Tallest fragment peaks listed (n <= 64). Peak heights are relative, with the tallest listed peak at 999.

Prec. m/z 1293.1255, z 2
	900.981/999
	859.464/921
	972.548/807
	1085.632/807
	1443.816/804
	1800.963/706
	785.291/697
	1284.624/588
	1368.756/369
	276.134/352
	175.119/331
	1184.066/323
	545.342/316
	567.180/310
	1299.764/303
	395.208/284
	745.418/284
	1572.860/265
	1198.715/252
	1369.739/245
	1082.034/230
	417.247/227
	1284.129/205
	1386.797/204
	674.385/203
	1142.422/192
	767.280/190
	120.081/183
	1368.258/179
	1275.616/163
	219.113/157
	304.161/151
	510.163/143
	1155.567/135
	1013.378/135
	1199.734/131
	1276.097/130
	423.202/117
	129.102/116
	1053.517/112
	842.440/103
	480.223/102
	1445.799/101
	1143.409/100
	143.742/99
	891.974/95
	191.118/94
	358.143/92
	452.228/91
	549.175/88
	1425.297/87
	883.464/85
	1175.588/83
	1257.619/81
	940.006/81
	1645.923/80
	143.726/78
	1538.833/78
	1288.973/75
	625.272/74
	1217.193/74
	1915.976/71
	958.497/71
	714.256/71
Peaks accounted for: immonium F at 120.08 | y1+ at 175.12 | a2+ at 191.12 | b2+ at 219.11 | b3+ at 276.13 | y2+ at 304.16 | PME internal at 358.14 | a4+ at 395.21 | y3+ at 417.25 | b4+ at 423.20 | a5+ at 452.23 | b5+ at 480.22 | y4+ at 545.34 | y5+ at 674.39 | y6+ at 745.42 | b8-H2O+ at 767.28 | b8+ at 785.29 | y7-NH3+ at 842.44 | y7+ at 859.46 | y16-H2O++ at 891.97 | y16++ at 900.98 | y17++ at 958.50 | y8+ at 972.55 | b10+ at 1013.38 | y19++ at 1053.52 | y20++ at 1082.03 | y9+ at 1085.63 | b11+ at 1142.42 | y21++ at 1155.57 | y22++ at 1184.07 | y10+ at 1198.72 | y23++ at 1257.62 | prec-H2O++ at 1284.13 | prec-NH3++ at 1284.62 | y11+ at 1299.76 | y12+ at 1386.80 | y13+ at 1443.82 | y14+ at 1572.86 | y16+ at 1800.96 | y17+ at 1915.98
Hits:
  AFGFGSCDPMEGSTIIINAEKLER [99%]
PTMs: none
Elemental formula: C112H177N29O37S2
Precursor mass error: +2.4 ppm
Share of listed intensity explained: 80%
Order not fixed by the main ion series: S6-C7, P9-M10

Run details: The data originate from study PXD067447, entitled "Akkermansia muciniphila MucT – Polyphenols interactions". The analysed material came from Akkermansia muciniphila ATCC BAA-835. Sample details: strain: MucT (ATCC BAA-835); material: cells; medium: basal medium; treatment: vehicle control; time: 21 h. Enzyme: trypsin. Tandem mass spectra were obtained on Orbitrap Exploris 480 by means of HCD fragmentation.